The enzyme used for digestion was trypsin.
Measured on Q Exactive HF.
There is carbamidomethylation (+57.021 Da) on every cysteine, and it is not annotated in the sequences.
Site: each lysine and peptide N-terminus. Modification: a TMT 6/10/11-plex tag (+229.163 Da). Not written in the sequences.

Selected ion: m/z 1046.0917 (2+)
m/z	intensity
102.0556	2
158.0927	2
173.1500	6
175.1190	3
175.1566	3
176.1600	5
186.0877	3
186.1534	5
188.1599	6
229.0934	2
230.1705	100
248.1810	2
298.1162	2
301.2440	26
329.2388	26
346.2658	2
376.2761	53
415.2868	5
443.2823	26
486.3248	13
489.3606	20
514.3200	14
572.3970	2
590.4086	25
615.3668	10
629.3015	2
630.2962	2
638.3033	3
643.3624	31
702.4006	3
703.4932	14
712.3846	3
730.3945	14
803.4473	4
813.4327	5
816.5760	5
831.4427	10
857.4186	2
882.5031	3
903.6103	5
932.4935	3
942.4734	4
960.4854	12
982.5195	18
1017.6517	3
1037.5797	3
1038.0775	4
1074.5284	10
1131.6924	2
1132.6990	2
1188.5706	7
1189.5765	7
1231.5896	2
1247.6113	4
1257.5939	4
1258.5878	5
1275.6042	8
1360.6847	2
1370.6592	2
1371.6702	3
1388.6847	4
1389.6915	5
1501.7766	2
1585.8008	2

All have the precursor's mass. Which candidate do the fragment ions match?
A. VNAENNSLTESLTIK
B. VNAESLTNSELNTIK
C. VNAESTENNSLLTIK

Best fit: C

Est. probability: 0.99
Ion assignments:
mz,ion
376.28,y1
489.36,y2
590.41,y3
703.49,y4
816.58,y5
903.61,y6
1017.65,y7
1131.69,y8
329.24,b1
443.28,b2
514.32,b3
643.36,b4
730.39,b5
831.44,b6
960.49,b7
1074.53,b8
1188.57,b9
1275.60,b10
1388.68,b11
1501.78,b12
572.40,y3-H2O
712.38,b5-H2O
813.43,b6-H2O
942.47,b7-H2O
1257.59,b10-H2O
1258.59,b10-NH3
1371.67,b11-NH3
1585.80,b13-NH3
301.24,a1
415.29,a2
486.32,a3
615.37,a4
702.40,a5
803.45,a6
932.49,a7
1247.61,a10
1360.68,a11
1037.58,prec-NH3^2
158.09,internal NA-CO
186.09,internal NA
229.09,internal NN
102.06,imm. E
230.17,cleaved tag
1038.08,prec-NH3^2+i
1132.70,y8+i
1189.58,b9+i
1389.69,b11+i